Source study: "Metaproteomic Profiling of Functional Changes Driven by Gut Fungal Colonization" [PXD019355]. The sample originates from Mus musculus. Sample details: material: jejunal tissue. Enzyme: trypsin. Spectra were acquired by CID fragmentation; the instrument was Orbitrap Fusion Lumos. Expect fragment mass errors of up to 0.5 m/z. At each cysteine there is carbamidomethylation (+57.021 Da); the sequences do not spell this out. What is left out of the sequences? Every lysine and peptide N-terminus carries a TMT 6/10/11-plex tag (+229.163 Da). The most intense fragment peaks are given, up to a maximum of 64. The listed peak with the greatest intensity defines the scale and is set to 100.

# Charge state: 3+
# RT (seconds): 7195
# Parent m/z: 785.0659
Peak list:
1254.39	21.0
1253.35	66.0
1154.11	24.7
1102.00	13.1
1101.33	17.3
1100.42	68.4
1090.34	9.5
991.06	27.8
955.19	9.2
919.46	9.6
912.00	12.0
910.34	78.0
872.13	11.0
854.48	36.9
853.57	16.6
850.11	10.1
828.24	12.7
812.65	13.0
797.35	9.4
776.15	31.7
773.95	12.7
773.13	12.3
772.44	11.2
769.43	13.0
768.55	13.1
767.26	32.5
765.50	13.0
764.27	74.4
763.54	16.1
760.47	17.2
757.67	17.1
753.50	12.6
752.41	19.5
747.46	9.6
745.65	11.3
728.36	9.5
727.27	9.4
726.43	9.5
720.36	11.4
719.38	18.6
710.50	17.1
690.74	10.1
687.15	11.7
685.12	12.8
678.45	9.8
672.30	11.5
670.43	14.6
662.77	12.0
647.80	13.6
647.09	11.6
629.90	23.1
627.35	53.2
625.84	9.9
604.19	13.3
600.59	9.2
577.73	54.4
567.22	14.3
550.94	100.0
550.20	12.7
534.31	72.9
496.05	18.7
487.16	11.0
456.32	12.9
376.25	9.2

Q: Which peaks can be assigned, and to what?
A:
534.31	y4
647.09	y5
760.47	y6
1100.42	y9
550.94	y9 2+
747.46	y12 2+
773.13	b5
577.73	b8 2+
1253.35	b9
627.35	b9 2+
797.35	b12 2+
910.34	b14 2+
1101.33	y9 iso1
1254.39	b9 iso1

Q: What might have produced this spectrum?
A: {"WNGEGSMYVPQDLLPVYR": "99%"}

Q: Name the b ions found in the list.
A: b5, b8, b9, b12 and b14.

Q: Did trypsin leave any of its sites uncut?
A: None.